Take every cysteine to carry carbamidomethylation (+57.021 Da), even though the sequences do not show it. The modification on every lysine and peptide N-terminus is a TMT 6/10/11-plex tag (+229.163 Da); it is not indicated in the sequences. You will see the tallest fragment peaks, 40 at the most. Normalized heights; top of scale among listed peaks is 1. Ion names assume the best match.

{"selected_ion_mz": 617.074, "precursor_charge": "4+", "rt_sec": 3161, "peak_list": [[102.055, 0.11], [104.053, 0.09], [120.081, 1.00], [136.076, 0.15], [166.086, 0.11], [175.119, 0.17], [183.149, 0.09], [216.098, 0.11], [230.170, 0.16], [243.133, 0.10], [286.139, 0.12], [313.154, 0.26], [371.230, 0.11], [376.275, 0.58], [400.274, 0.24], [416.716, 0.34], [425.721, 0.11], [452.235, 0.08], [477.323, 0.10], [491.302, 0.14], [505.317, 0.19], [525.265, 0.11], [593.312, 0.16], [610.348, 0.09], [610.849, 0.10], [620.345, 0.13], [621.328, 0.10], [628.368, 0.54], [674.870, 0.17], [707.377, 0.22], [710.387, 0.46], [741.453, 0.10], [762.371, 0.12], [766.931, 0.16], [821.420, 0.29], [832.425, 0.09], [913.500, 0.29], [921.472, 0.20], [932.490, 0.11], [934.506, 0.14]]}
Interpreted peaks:
376.275,y1 +K
505.317,y2 +E
620.345,y3 +D
707.377,y4 +S
400.274,b2 +VA
628.368,b4 +PM
741.453,b5 +L
913.500,b7 +GD
932.490,y7-CH4SO
216.098,int(SGA)
286.139,int(LGD)
102.055,imm E
104.053,imm M
230.170,whole tag
Best hit: VAPMLGDVSGALEAAM[+15.9949]SDEK
Confidence in the match: 0.90
Next best: -
Modifications: oxidation on M16; Taxon: Oceanidesulfovibrio marinus; Precursor neutral mass: 2464.267 Da; Residues the ladder does not order: V1-A2, P3-M4, G6-D7, V8-M16

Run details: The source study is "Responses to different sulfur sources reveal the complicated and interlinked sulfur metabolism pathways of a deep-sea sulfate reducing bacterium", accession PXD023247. The sample is from Oceanidesulfovibrio marinus. The proteins were cleaved with trypsin. These are HCD spectra acquired on Q Exactive Plus.